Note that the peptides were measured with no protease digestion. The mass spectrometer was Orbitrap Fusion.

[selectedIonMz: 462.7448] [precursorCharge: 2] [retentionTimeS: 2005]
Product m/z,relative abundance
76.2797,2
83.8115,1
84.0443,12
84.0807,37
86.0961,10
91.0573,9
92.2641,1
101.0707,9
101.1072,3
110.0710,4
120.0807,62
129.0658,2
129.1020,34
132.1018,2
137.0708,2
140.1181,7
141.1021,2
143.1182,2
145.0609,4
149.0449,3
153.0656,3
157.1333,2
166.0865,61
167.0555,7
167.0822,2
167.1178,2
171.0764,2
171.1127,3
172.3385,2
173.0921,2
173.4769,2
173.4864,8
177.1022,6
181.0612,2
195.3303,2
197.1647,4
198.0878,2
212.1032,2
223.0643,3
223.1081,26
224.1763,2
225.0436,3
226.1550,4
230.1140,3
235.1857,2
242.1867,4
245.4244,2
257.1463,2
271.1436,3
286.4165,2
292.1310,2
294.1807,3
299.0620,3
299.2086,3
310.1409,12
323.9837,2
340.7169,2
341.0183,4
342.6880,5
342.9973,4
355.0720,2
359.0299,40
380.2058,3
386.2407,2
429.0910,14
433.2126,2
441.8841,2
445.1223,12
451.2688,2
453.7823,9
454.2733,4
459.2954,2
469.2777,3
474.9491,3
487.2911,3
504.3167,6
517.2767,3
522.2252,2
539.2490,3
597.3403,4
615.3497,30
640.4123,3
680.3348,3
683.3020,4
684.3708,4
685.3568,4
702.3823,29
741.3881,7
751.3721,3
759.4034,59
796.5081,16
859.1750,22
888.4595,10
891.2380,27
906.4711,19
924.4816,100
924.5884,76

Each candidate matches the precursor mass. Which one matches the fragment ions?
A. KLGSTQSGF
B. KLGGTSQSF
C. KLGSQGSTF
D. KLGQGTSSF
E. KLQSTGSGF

Option: A; peptide: KLGSTQSGF. How many b and y ions does each candidate match? 13 for A, 6 for B, 8 for C, 6 for D and 9 for E.

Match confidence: 99%
Ion assignments:
p: 924.48
F immonium: 120.08
y1: 166.09
b8: 759.40
K-NH3 immonium: 84.08
b6: 615.35
b7: 702.38
y2: 223.11
Q-NH3 immonium: 84.04
y3: 310.14
L/I immonium: 86.10
Q immonium: 101.07
b8-H2O: 741.39
b7-H2O++: 342.69
b2: 242.19
b7-H2O: 684.37
y7: 683.30
b7-NH3: 685.36
b6-H2O: 597.34
b5-H2O: 469.28
b5: 487.29
b8++: 380.21
a1: 101.11
b3: 299.21
y5: 539.25
b4: 386.24
y5-NH3: 522.23
y3-H2O: 292.13
a5: 459.30
b2-H2O: 224.18